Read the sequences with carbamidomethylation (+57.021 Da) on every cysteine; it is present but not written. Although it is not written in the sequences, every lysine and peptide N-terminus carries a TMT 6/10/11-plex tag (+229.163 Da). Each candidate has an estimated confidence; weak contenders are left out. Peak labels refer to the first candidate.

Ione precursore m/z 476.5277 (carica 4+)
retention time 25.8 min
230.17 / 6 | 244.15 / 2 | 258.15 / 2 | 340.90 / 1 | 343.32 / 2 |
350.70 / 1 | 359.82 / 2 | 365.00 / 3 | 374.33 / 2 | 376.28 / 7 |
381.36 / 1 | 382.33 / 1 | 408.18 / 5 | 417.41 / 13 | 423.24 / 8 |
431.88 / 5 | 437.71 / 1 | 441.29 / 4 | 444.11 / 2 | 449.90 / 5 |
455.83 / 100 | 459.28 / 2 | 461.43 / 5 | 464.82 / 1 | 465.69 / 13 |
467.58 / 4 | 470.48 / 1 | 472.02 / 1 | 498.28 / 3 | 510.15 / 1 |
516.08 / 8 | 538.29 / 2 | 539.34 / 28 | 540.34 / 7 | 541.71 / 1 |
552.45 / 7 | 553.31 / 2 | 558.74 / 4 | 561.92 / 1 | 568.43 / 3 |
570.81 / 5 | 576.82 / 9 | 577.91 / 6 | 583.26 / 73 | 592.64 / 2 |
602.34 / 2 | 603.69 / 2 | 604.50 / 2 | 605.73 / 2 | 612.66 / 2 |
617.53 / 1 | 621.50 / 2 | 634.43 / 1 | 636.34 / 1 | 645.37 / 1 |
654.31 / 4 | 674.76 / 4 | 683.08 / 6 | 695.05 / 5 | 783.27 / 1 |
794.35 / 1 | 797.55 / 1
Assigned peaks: 376.28 = y1+, 417.41 = b6+++, 455.83 = b7+++, 498.28 = b2-NH3+, 539.34 = y2+, 540.34 = y2+ isotope, 570.81 = y5++, 654.31 = y3+, 683.08 = b7++, 695.05 = y7++
Putative peptide: REFTKEDYK
Match confidence: 99%
Modifications: only the fixed ones | Chemical formula: C78[13C]12H142N17[15N]3O24 | Calculated mass: 1902.0819 Da | Error: -0.1 ppm | Matched intensity: 44% | Backbone bonds with an ion: 5 of 8 | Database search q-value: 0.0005 | Source protein: UBX domain-containing protein 4 (UBXN4, Q92575) | Location: 369-377 | Neutral mass: 1902.082 Da

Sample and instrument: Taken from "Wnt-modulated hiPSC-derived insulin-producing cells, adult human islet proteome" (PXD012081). Sample: Homo sapiens. Experimental condition: run type: fraction series; material: hiPSC-derived pancreatic endocrine cells and adult pancreatic islets (mixed in TMT pool); extract: basic pH reversed-phase peptide fraction. For digestion, trypsin was used. Mass spectrometer Orbitrap Fusion, fragmentation CID. Fragment masses are of low resolution, good to about 0.5 m/z.